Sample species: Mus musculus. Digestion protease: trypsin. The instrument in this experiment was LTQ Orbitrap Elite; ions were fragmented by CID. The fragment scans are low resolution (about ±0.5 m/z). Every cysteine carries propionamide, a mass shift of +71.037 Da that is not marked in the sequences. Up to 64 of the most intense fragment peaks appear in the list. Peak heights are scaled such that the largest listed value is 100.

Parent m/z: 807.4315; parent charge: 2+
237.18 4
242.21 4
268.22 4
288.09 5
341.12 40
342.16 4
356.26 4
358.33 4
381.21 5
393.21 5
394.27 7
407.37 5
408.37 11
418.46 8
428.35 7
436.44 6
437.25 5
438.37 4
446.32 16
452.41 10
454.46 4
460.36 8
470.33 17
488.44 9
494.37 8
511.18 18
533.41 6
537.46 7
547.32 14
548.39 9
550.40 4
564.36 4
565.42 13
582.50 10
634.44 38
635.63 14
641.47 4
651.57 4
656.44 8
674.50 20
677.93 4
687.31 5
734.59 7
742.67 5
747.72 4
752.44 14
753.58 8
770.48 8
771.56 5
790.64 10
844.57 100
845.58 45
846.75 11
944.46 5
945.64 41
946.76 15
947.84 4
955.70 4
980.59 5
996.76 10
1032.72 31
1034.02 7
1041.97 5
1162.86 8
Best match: IGAPNESTPISTGTLR [99%]
Mods: none | Monoisotopic mass: 1612.8420 Da | Mass error: +4.0 ppm | Explained intensity: 54% | Bond coverage: 7 of 15 | Protein: Protein STPG3 (Stpg3, A2RSX4) | Protein's organism: Mus musculus | Measured neutral mass: 1612.848 Da | Residues the ladder does not order: I1-A3, P4-E6, P9-I10, G13-R16
Peaks accounted for:
446.32,y4
547.32,y5
634.44,y6
844.57,y8
945.64,y9
1032.72,y10
242.21,b3
582.50,b6
770.48,b8
980.59,b10
428.35,y4-H2O
436.44,b5-NH3
564.36,b6-H2O
565.42,b6-NH3
752.44,b8-H2O
641.47,a7
635.63,y6 iso1
753.58,b8-H2O iso1
771.56,b8 iso1
845.58,y8 iso1
946.76,y9 iso1